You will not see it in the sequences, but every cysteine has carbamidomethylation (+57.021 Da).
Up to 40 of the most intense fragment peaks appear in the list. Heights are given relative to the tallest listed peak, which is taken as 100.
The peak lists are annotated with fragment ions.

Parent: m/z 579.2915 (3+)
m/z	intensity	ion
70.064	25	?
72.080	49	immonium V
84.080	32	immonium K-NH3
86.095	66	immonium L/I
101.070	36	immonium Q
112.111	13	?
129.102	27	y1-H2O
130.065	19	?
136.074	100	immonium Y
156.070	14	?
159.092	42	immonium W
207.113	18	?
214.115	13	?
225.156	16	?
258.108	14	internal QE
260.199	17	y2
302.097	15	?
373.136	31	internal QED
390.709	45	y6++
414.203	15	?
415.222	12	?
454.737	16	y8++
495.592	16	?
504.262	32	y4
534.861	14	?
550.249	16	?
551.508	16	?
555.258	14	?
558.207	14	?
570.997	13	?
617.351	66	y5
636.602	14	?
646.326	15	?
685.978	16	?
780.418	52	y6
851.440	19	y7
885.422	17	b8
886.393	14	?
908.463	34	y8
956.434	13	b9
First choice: IGVQEDWGAYIEDLK - probable
Chemical formula: C79H118N18O26; Precursor mass error: +3.6 ppm; Cleavages seen: 6 of 14; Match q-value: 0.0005; Organism: Haloferax mediterranei

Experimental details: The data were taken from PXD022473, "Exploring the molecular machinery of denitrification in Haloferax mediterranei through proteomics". Sample: Haloferax mediterranei ATCC 33500. The digesting enzyme was trypsin. Ions fragmented via CID.